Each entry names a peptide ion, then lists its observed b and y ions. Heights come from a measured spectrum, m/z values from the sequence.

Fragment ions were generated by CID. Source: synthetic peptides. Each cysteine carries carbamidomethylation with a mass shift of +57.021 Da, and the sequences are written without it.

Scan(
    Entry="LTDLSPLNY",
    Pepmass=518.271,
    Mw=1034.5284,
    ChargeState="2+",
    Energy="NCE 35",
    peak_list=[(182.081, 21, "y1"), (215.139, 2, "b2"), (296.124, 10, "y2"), (330.166, 4, "b3"), (409.208, 2, "y3"), (443.250, 25, "b4"), (506.261, 100, "y4"), (530.282, 57, "b5"), (593.293, 32, "y5"), (627.335, 2, "b6"), (706.377, 1, "y6"), (740.419, 14, "b7"), (821.404, 4, "y7"), (854.462, 37, "b8")]
)

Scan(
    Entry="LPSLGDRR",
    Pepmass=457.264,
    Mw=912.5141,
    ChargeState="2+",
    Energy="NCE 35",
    peak_list=[(175.119, 21, "y1"), (211.144, 5, "b2"), (298.176, 5, "b3"), (308.680, 4, "y5++"), (331.220, 83, "y2"), (352.196, 31, "y6++"), (370.208, 2, "b7++"), (400.722, 26, "y7++"), (411.260, 3, "b4"), (446.247, 3, "y3"), (468.282, 2, "b5"), (503.268, 3, "y4"), (583.309, 100, "b6"), (616.353, 2, "y5"), (703.385, 4, "y6"), (739.410, 9, "b7")]
)

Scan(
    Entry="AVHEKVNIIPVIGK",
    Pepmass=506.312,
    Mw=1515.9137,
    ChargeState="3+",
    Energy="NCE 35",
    peak_list=[(171.113, 5, "b2"), (204.134, 7, "y2"), (257.173, 7, "y5++"), (308.172, 10, "b3"), (317.218, 20, "y3"), (416.287, 2, "y4"), (437.214, 20, "b4"), (446.256, 37, "b8++"), (476.813, 5, "y9++"), (513.340, 71, "y5"), (540.861, 5, "y10++"), (565.309, 5, "b5"), (600.859, 27, "b11++"), (605.382, 17, "y11++"), (626.424, 20, "y6"), (657.401, 5, "b12++"), (664.378, 7, "b6"), (673.911, 100, "y12++"), (685.911, 2, "b13++"), (739.508, 7, "y7"), (778.421, 5, "b7"), (853.551, 5, "y8"), (891.505, 7, "b8"), (952.619, 2, "y9"), (1004.589, 7, "b9")]
)

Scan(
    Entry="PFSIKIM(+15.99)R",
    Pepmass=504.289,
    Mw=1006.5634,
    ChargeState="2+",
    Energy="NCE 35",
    peak_list=[(175.119, 12, "y1"), (245.128, 27, "b2"), (287.173, 15, "b5++"), (322.154, 8, "y2"), (332.160, 15, "b3"), (382.228, 38, "y6++"), (417.233, 12, "b7++"), (435.238, 38, "y3"), (445.245, 12, "b4"), (455.763, 46, "y7++"), (563.333, 46, "y4"), (573.340, 8, "b5"), (676.417, 23, "y5"), (686.424, 8, "b6"), (763.449, 100, "y6"), (833.459, 8, "b7"), (910.518, 12, "y7")]
)

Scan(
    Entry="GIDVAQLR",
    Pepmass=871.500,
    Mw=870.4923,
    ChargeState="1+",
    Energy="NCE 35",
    peak_list=[(286.140, 1, "b3"), (385.208, 1, "b4"), (416.262, 1, "y3"), (487.299, 4, "y4"), (584.304, 2, "b6"), (586.367, 100, "y5"), (697.388, 2, "b7"), (701.394, 4, "y6"), (814.478, 1, "y7")]
)

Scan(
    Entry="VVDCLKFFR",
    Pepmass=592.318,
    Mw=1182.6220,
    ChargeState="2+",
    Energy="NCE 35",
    peak_list=[(175.119, 3, "y1"), (199.144, 7, "b2"), (314.171, 5, "b3"), (322.187, 9, "y2"), (435.736, 41, "y6++"), (469.256, 40, "y3"), (474.202, 4, "b4"), (493.250, 100, "y7++"), (542.784, 43, "y8++"), (597.351, 23, "y4"), (710.435, 14, "y5"), (715.381, 2, "b6"), (862.449, 6, "b7"), (870.465, 15, "y6"), (985.492, 57, "y7"), (1009.518, 6, "b8"), (1084.561, 2, "y8")]
)

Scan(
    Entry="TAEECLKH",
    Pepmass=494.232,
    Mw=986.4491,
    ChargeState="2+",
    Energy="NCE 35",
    peak_list=[(156.077, 100, "y1"), (173.092, 43, "b2"), (279.147, 2, "y4++"), (284.172, 13, "y2"), (302.135, 16, "b3"), (343.668, 10, "y5++"), (397.256, 13, "y3"), (408.189, 82, "y6++"), (431.177, 13, "b4"), (443.708, 74, "y7++"), (557.286, 26, "y4"), (591.208, 21, "b5"), (686.329, 93, "y5"), (704.292, 43, "b6"), (815.372, 100, "y6"), (832.387, 67, "b7"), (886.409, 5, "y7")]
)

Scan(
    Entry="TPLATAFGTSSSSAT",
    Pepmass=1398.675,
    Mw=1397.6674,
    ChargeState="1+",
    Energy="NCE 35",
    peak_list=[(484.277, 2, "b5"), (539.231, 4, "y6"), (555.314, 9, "b6"), (640.278, 9, "y7"), (697.300, 9, "y8"), (702.382, 30, "b7"), (759.404, 9, "b8"), (844.368, 37, "y9"), (860.451, 20, "b9"), (915.405, 31, "y10"), (947.483, 13, "b10"), (1016.453, 54, "y11"), (1034.515, 15, "b11"), (1087.490, 20, "y12"), (1121.547, 13, "b12"), (1200.574, 9, "y13"), (1208.579, 22, "b13"), (1279.616, 100, "b14"), (1297.627, 6, "y14")]
)

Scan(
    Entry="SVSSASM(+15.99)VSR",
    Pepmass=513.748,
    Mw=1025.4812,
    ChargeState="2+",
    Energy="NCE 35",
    peak_list=[(175.119, 10, "y1"), (187.108, 26, "b2"), (262.151, 18, "y2"), (274.140, 7, "b3"), (361.172, 16, "b4"), (420.698, 70, "y8++"), (432.209, 15, "b5"), (470.232, 5, "y9++"), (508.255, 8, "y4"), (595.287, 53, "y5"), (666.276, 25, "b7"), (753.356, 19, "y7"), (765.345, 12, "b8"), (840.388, 100, "y8"), (852.377, 9, "b9")]
)

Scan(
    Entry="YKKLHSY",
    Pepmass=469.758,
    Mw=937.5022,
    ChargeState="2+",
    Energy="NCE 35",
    peak_list=[(182.081, 34, "y1"), (260.132, 1, "y4++"), (269.113, 30, "y2"), (292.166, 45, "b2"), (324.179, 18, "y5++"), (335.705, 15, "b5++"), (379.221, 100, "b6++"), (388.227, 59, "y6++"), (406.172, 15, "y3"), (420.261, 6, "b3"), (519.256, 11, "y4"), (533.345, 8, "b4"), (647.351, 94, "y5"), (670.404, 37, "b5"), (757.436, 54, "b6"), (775.446, 16, "y6")]
)

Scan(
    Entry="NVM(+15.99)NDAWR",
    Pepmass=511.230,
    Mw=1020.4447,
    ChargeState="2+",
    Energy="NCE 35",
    peak_list=[(175.119, 5, "y1"), (214.119, 19, "b2"), (361.198, 21, "y2"), (404.674, 11, "y6++"), (432.235, 10, "y3"), (454.208, 31, "y7++"), (475.197, 3, "b4"), (547.262, 6, "y4"), (590.224, 5, "b5"), (661.261, 32, "b6"), (808.341, 100, "y6"), (847.340, 5, "b7")]
)

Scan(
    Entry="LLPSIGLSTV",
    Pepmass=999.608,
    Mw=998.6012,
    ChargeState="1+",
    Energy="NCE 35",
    peak_list=[(411.260, 1, "b4"), (476.271, 1, "y5"), (524.344, 3, "b5"), (581.366, 6, "b6"), (589.356, 6, "y6"), (676.388, 10, "y7"), (694.450, 18, "b7"), (773.440, 100, "y8"), (781.482, 9, "b8"), (882.529, 13, "b9"), (886.524, 1, "y9")]
)

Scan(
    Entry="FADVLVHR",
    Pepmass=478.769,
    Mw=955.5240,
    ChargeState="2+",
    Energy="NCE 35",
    peak_list=[(175.119, 10, "y1"), (219.113, 23, "b2"), (262.669, 4, "y4++"), (312.178, 37, "y2"), (334.140, 52, "b3"), (369.716, 52, "y6++"), (405.235, 70, "y7++"), (411.246, 67, "y3"), (433.208, 24, "b4"), (524.330, 100, "y4"), (546.292, 24, "b5"), (623.399, 35, "y5"), (645.361, 11, "b6"), (738.426, 79, "y6"), (782.420, 16, "b7"), (809.463, 8, "y7")]
)

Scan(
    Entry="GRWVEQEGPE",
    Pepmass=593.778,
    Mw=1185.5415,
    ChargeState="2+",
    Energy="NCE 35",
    peak_list=[(214.130, 4, "b2"), (245.113, 56, "y2"), (302.135, 41, "y3"), (400.209, 5, "b3"), (431.177, 26, "y4"), (471.725, 7, "b8++"), (499.278, 56, "b4"), (520.251, 19, "b9++"), (559.236, 32, "y5"), (628.320, 59, "b5"), (688.278, 33, "y6"), (756.379, 58, "b6"), (787.347, 4, "y7"), (885.421, 99, "b7"), (942.443, 100, "b8"), (973.426, 11, "y8")]
)